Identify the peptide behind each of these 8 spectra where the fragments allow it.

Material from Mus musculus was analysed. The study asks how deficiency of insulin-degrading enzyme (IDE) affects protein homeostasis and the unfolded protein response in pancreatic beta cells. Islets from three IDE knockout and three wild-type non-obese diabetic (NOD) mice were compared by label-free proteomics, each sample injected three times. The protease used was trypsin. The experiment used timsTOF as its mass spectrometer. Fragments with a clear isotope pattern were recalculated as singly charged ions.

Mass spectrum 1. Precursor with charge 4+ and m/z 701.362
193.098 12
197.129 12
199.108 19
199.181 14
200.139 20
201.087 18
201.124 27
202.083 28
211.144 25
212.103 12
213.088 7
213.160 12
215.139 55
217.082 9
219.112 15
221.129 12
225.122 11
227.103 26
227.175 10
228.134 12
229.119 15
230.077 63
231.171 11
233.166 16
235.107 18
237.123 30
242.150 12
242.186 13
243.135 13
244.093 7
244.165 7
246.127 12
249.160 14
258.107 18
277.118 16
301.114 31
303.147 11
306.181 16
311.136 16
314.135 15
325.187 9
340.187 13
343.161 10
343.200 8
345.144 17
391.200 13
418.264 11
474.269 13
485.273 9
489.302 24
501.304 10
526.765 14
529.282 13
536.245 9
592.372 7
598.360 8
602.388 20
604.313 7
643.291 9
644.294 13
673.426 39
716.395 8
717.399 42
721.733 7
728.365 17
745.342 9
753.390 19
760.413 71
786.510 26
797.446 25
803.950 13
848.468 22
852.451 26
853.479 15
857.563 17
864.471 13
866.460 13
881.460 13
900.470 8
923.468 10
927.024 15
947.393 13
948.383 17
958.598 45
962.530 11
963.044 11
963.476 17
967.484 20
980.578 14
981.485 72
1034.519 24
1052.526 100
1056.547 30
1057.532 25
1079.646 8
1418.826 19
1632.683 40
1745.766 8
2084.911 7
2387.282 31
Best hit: NDANPETHAFVTSPEIVTALAIAGTLK + a sodium ion in place of a proton (+21.982 Da) (site open)
Confidence: 0.90
Neutral mass: 2801.419 Da
What each peak is:
201.124,y4-NH3++
202.083,a2
230.077,b2
242.150,internal-IAG
242.186,y2-H2O
301.114,b3
418.264,y4
489.302,y5
536.245,internal-PETHA
602.388,y6
673.426,y7
786.510,y8
803.950,y16++
853.479,y17++
927.024,y18++
958.598,y10
962.530,y19++
1418.826,y14
1632.683,b15
1745.766,b16

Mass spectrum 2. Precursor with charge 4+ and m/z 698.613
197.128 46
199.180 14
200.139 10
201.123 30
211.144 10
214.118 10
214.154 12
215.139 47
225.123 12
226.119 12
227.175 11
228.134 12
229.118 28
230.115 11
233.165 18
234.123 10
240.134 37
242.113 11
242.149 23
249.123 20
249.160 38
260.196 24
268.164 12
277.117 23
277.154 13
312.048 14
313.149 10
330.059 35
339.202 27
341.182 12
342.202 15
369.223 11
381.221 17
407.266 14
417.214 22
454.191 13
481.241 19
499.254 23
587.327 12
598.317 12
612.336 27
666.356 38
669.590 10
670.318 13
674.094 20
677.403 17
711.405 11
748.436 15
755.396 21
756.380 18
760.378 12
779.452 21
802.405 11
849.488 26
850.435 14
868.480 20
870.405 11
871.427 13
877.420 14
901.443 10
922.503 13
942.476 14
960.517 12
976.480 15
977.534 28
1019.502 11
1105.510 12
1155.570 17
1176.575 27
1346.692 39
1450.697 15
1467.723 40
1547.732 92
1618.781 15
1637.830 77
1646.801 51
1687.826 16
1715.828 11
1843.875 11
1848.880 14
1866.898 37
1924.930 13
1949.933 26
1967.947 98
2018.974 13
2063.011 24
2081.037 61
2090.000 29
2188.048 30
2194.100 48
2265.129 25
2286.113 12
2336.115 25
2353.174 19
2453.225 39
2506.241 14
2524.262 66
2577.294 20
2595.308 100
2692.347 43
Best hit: none found
Neutral mass: 2790.423 Da

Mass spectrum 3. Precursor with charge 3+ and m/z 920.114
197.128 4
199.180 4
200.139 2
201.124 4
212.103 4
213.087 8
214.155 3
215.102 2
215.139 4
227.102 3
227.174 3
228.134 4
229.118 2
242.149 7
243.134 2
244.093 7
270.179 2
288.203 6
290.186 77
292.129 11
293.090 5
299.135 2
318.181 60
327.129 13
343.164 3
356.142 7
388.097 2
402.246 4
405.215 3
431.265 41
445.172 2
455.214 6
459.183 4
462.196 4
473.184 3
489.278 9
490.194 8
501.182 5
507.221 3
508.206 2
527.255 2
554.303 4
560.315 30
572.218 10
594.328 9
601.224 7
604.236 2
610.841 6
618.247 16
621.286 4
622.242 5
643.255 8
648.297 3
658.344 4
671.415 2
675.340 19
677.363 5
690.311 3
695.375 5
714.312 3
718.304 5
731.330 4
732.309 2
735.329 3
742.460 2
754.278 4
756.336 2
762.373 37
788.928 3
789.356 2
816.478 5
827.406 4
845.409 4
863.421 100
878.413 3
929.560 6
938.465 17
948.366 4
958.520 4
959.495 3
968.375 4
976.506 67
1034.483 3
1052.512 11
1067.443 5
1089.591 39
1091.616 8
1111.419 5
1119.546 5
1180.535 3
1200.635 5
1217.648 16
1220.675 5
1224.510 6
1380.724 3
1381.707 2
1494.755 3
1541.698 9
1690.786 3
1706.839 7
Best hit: [+57.0215]-FLLYTNENPDNYQLITSDASNIR
Confidence: 0.75
Could also be: other [0.25]
Neutral mass: 2757.320 Da
What each peak is:
197.128,internal-IT-H2O
199.180,internal-LL-CO
200.139,internal-NI-CO
212.103,internal-NP
213.087,internal-PD
214.155,internal-QL-CO
215.139,internal-IT
227.174,internal-LL
228.134,internal-NI
242.149,internal-QL
244.093,internal-NE
288.203,y2
290.186,a2
292.129,internal-YQ
318.181,b2
327.129,internal-NPD
402.246,y3
405.215,internal-YQL
431.265,b3
459.183,internal-TNEN
489.278,y4
490.194,internal-PDNY
508.206,internal-YTNE
560.315,y5
594.328,b4
675.340,y6
677.363,b5-H2O
695.375,b5
762.373,y7
845.409,y8-H2O
863.421,y8
938.465,b7
976.506,y9
1052.512,b8
1089.591,y10
1217.648,y11
1380.724,y12
1494.755,y13
1541.698,b12
1706.839,y15

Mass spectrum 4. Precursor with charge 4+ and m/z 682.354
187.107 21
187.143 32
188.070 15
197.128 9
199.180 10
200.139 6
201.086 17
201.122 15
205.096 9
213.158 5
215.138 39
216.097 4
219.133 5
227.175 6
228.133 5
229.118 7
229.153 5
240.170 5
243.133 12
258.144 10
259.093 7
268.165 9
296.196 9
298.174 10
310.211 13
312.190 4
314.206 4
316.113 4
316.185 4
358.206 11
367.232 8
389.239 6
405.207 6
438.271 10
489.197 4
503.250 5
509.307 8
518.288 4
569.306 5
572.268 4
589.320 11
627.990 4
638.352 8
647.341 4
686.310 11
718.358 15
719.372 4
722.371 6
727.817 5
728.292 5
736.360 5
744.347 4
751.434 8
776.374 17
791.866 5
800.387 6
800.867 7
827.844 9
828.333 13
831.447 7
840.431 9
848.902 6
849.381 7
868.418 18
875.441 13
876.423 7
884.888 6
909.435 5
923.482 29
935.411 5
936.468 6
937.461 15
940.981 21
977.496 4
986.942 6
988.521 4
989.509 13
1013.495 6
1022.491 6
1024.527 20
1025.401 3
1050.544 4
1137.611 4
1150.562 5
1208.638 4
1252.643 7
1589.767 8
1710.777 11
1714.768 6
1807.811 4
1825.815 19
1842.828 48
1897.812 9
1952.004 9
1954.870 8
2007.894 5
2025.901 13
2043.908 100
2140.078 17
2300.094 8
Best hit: LTLVC[+57.0215]STAPGPLELDLTGDLESFKK + a sodium ion in place of a proton (+21.982 Da) (site open)
Confidence: 0.90
Neutral mass: 2725.387 Da
What each peak is:
187.143,a2
197.128,b2-H2O
215.138,b2
268.165,internal-GPL
296.196,internal-TLV-H2O
310.211,b3-H2O
314.206,internal-TLV
509.307,y4
569.306,y10++
638.352,y5
751.434,y6
800.387,y22+++
923.482,y8
940.981,y17++
1024.527,y9
1137.611,y10
1150.562,y21++
1252.643,y11
1589.767,b15
1952.004,y18
2140.078,y20
2300.094,y21

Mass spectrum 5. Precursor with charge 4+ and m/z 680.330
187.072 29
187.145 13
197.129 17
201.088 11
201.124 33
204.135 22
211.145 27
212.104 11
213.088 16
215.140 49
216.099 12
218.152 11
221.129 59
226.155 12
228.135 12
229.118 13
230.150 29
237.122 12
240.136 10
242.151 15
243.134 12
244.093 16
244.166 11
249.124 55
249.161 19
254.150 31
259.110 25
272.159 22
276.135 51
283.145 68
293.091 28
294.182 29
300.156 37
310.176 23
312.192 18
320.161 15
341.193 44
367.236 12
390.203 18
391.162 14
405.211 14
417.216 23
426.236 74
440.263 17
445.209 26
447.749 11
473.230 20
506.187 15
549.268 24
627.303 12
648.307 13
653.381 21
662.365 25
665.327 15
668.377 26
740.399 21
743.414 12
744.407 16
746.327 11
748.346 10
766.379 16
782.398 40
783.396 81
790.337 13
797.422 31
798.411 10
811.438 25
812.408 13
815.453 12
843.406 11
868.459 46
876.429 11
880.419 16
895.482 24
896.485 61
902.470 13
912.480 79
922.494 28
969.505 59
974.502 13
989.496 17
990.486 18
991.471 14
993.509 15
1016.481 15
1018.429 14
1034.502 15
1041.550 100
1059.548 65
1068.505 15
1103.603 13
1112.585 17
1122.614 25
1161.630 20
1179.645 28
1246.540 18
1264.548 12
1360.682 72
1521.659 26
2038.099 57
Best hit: FQDDPDGLHQLDGTPLTAEDIVH[+57.0215]K
Confidence: 0.35
Could also be: other [0.65]
Neutral mass: 2717.291 Da
What each peak is:
259.110,b2-NH3
276.135,b2
341.193,y2
390.203,y6-H2O++
391.162,b3
440.263,y3
506.187,b4
668.377,y5
797.422,y6
868.459,y7
969.505,y8
1161.630,y10-H2O
1179.645,y10
1521.659,b14-H2O

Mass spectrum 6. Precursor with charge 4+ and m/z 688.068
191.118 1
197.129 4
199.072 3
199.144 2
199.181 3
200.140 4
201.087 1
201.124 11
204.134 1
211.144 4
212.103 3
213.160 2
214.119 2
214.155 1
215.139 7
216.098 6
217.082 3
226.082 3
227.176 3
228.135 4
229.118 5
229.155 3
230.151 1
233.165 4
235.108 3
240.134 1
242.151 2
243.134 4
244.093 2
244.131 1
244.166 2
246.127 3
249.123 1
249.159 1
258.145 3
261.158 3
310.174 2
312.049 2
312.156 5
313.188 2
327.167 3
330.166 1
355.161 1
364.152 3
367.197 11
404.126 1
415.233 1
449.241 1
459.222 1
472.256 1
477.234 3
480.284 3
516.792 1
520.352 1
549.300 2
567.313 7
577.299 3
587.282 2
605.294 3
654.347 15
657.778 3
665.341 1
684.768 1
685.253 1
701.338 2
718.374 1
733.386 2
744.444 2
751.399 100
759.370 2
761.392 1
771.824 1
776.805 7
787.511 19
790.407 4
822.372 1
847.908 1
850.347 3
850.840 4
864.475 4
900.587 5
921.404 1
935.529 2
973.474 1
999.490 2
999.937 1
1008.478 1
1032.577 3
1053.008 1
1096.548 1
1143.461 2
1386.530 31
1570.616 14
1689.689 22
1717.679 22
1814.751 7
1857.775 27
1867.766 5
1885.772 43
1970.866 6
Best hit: NEC[+57.0215]LEAGALFQDPSFPALPSSLGYK plus a calcium ion in place of two protons (+37.947 Da), site not determined
Confidence: 0.90
Neutral mass: 2748.243 Da
What each peak is:
201.124,internal-SL
211.144,internal-LP
216.098,a2
226.082,b2-H2O
233.165,internal-LF-CO
235.108,internal-SF
240.134,internal-SLG-H2O
242.151,internal-GAL
244.093,b2
258.145,internal-SLG
261.158,internal-LF
310.174,y2
313.188,internal-AGAL
367.197,y3
404.126,b3
480.284,y4
516.792,y10++
549.300,y5-H2O
567.313,y5
605.294,internal-PSSLGY
654.347,y6
733.386,y7-H2O
751.399,y7
864.475,y8
935.529,y9
1032.577,y10
1143.461,b10
1386.530,b12
1570.616,b14
1689.689,a15
1717.679,b15
1814.751,b16
1857.775,a17
1867.766,b17-H2O
1885.772,b17

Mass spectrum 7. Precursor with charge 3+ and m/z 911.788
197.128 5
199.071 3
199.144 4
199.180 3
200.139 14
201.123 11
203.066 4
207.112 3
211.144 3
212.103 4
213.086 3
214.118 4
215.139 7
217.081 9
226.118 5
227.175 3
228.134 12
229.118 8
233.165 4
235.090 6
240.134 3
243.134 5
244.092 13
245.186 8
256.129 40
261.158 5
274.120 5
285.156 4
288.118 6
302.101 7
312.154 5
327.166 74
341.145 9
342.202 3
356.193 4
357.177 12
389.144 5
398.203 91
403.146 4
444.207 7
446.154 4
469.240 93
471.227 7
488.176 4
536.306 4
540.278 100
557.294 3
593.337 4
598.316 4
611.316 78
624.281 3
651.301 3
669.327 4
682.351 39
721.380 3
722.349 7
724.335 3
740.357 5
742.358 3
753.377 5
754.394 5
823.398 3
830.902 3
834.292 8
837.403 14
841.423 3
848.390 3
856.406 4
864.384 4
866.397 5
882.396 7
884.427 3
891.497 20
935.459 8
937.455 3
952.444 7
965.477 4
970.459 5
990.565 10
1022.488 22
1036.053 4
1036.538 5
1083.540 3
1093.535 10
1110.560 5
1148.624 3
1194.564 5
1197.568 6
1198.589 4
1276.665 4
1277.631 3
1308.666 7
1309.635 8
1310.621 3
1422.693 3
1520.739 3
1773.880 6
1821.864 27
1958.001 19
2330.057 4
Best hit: [+57.0215]-AVENPTATEIQDVC[+57.0215]SAVGLNAFLEK
Confidence: 0.40
Could also be: other [0.60]
Neutral mass: 2732.342 Da
What each peak is:
200.139,a2
228.134,b2
357.177,b3
471.227,b4
536.306,y4
651.301,b6-H2O
669.327,b6
721.380,y6
722.349,b7-H2O
740.357,b7
753.377,y14-NH3++
823.398,b8-H2O
891.497,y8
952.444,b9-H2O
970.459,b9
990.565,y9
1083.540,b10
1148.624,y11
1194.564,b11-NH3
1308.666,y12

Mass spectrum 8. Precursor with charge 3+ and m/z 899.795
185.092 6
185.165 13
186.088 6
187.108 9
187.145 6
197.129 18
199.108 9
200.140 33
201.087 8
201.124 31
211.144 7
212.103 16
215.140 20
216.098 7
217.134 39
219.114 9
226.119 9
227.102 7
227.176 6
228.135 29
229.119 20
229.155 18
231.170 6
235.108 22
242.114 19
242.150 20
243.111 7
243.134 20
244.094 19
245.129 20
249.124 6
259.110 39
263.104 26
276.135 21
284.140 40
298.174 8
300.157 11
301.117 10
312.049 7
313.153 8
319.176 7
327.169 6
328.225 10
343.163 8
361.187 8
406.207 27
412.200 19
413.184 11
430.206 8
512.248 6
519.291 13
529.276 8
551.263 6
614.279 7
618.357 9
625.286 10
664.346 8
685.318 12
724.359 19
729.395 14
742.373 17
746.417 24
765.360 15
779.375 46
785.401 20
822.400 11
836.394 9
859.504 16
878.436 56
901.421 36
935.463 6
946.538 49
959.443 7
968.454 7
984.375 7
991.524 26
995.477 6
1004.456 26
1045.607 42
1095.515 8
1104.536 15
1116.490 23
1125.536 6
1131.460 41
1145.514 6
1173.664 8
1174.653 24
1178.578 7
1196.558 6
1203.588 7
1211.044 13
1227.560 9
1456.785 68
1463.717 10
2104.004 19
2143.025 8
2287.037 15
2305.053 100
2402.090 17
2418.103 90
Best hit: VVGGQEATPNTWPWQVSLQVLSSGR picked at isotope +1
Confidence: 0.70
Could also be: VVGGQEATPN[+0.9840]TWPWQVSLQVLSSGR [0.15]; other [0.15]
Neutral mass: 2696.363 Da (M+1 peak)
What each peak is under the best match:
319.176,y3
406.207,y4
519.291,y5
618.357,y6
724.359,b8-H2O
729.395,y7-NH3
742.373,b8
746.417,y7
822.400,b9-NH3
859.504,y8
935.463,b10-H2O
946.538,y9
1045.607,y10
1173.664,y11
1456.785,y13